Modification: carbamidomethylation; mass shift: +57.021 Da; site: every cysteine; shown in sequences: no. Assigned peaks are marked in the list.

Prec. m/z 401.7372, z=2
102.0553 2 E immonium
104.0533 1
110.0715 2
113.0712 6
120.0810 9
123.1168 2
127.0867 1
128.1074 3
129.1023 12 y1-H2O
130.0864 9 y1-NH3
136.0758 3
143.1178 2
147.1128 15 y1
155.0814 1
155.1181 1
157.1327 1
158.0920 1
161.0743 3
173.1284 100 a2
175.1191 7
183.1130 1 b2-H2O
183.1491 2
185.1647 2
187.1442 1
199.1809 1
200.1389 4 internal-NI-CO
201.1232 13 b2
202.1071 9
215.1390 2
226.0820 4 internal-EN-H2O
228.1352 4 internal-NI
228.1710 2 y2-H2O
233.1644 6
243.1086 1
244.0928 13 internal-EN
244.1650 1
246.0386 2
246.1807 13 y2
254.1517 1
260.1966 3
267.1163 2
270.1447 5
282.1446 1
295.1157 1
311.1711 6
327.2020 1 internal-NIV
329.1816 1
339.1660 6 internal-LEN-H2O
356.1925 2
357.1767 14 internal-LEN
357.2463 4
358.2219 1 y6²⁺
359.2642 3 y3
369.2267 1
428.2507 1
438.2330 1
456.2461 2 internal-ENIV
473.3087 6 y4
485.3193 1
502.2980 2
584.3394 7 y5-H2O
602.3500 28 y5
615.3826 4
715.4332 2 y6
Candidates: {"SLENIVK": "confident, 99%"}
Modifications: none
Chemical formula: C35H63N9O12
Theoretical neutral mass: 801.4596 Da
Share of listed intensity explained: 71%
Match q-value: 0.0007
Protein's organism: Mus musculus
Measured neutral mass: 801.460 Da
Order taken from the database: none

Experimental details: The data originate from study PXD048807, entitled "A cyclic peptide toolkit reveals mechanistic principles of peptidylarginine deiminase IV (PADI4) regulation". The material is from Mus musculus. Sample conditions: strain: E14 mouse embryonic stem cells; material: cell lysate; genotype: stable expression of human PADI4; extract: cyclic peptide pull-down. Digestion: trypsin. Fragmentation was carried out by HCD, with Q Exactive as the instrument.